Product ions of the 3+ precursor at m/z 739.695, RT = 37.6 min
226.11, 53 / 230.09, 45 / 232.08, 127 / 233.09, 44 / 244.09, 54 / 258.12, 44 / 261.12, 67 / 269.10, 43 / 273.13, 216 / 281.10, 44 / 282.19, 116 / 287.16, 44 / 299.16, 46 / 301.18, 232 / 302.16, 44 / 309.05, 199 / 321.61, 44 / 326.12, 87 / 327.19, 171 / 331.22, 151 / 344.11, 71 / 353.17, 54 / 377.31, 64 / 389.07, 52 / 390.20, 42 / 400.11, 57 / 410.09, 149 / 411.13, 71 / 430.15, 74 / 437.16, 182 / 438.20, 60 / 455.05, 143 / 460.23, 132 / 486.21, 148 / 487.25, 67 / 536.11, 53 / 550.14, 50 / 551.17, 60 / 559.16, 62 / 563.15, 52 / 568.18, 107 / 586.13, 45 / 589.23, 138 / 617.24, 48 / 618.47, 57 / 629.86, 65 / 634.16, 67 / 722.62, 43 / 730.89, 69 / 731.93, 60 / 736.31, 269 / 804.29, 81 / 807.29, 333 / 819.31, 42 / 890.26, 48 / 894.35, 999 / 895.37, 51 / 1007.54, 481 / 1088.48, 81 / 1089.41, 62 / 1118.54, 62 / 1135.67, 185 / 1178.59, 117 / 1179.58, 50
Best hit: AIPAIQPYQM(+15.99)PTASDMPQNK
Posterior probability: 99%
Modified residues: oxidation on M10
Formula: C96H153N25O31S2
Theoretical neutral mass: 2216.0606 Da
Share of listed intensity explained: 16%
Protein's organism: Bacillus subtilis
Observed mass: 2216.063 Da
Residues whose order the peaks leave open: A1-P3, I5-Q9, P11-T12, S14-D15, N19-K20
Annotation:
mz,ion
261.12,y2
282.19,b3
309.05,y5 2+
353.17,b4
389.07,y3
410.09,y7 2+
486.21,y4
617.24,y5
618.47,y11 2+
819.31,y7
890.26,y8
1088.48,y10
1089.41,y10 13C

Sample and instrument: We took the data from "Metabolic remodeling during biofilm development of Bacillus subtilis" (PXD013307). The sample under study is from Bacillus subtilis subsp. subtilis NCIB 3610 = ATCC 6051 = DSM 10. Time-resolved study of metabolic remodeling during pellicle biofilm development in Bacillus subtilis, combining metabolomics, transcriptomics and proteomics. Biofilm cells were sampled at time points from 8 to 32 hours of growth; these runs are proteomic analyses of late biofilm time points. Sample conditions: strain: NCIB 3610; material: pellicle biofilm cells; time: 28 h. Digestion of the proteins employed trypsin. Fragmentation = HCD. Expect fragment mass errors of up to 0.5 m/z.